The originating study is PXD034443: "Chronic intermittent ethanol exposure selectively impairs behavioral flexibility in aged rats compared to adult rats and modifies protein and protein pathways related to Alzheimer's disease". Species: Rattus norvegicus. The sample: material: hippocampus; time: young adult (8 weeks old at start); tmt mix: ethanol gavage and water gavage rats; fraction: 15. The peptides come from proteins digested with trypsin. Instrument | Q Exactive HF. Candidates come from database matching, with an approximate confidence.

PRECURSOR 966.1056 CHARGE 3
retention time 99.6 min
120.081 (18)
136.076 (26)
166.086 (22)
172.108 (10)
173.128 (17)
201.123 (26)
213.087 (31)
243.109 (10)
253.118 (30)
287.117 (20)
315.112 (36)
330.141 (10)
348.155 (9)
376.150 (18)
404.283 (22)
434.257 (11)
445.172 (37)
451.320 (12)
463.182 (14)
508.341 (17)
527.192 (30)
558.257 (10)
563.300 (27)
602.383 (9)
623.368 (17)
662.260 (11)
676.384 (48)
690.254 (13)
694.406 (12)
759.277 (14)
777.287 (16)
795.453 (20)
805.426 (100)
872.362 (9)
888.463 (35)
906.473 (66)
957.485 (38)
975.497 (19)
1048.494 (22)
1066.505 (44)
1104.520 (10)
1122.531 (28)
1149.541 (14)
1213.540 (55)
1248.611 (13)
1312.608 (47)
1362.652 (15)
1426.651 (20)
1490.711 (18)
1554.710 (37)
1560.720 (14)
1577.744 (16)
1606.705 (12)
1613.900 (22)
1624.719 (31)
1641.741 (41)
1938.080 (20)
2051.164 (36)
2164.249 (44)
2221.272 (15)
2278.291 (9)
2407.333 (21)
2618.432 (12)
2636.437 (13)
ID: [TMTpro]-EELETC[Carbamidomethyl]M[Oxidation]VNQSPGC[Carbamidomethyl]PDYSILSF
Confidence in the match: 0.99
Mods: a TMTpro tag on the N-terminus, carbamidomethylation on C6, oxidation on M7 and carbamidomethylation on C14
Molecular formula: C117[13C]7H191N27[15N]2O44S3
Precursor error: +0.4 ppm
Share of listed intensity explained: 63%
Bonds covered: 13 of 21
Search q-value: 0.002
Measured neutral mass: 2895.295 Da
Residues the ladder does not order: P12-L20
Fragment assignments:
166.09  y1
253.12  y2
434.26  b1
563.30  b2
676.38  b3
805.43  b4
906.47  b5
1066.51  b6
1213.54  b7
1312.61  b8
1426.65  b9
1554.71  b10
1641.74  b11
888.46  b5-H2O
1048.49  b6-H2O
1149.54  b7-CH4SO
1248.61  b8-CH4SO
1362.65  b9-CH4SO
1490.71  b10-CH4SO
1577.74  b11-CH4SO
1624.72  b11-NH3
173.13  int. SI-CO
201.12  int. SI
213.09  int. PD
243.11  int. NQ
315.11  int. PGC[Carbamidomethyl]
330.14  int. NQS
376.15  int. PDY
463.18  int. PDYS
527.19  int. PGC[Carbamidomethyl]PD
690.25  int. PGC[Carbamidomethyl]PDY
120.08  Imm-F
136.08  Imm-Y